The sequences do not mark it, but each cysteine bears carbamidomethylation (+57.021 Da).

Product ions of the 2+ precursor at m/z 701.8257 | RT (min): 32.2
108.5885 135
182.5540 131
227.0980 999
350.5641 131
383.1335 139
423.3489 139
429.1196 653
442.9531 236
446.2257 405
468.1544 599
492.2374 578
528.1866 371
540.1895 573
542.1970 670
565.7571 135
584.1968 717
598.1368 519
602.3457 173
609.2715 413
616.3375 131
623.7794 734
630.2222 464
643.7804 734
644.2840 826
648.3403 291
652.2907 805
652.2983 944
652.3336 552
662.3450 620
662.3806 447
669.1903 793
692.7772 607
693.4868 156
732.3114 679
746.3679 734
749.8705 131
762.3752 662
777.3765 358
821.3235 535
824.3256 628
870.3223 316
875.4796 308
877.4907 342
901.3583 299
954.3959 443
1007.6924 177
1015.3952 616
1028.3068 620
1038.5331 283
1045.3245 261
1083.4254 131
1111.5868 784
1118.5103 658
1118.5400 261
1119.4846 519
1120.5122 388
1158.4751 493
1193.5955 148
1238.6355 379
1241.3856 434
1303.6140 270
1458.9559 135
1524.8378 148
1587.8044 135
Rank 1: VGQY(ph)LNCIVEK
Match confidence: almost certain
Modifications: phosphorylation on Y4 | Calculated mass: 1401.6364 Da | Precursor mass error: +0.4 ppm | Matched intensity: 19% | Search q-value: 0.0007 | Source protein: Protein RRP5 homolog (PDCD11, Q14690) | Position in protein: 235-245 | Residues the ladder does not order: C7-K11
Labelled peaks: y_5 = 648.3403 | y_6 = 762.3752 | y_7 = 875.4796 | y_8 = 1118.5103 | y_9(2+) = 623.7794 | y_10(2+) = 652.2907 | b_4 = 528.1866 | y_10-NH3(2+) = 643.7804 | y_10-NH3(2+) iso1 = 644.2840

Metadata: This sample is of Homo sapiens origin. The sample: strain: HEK293T; material: cell lysate; extract: TiO2 phosphopeptide enrichment. Digested with trypsin.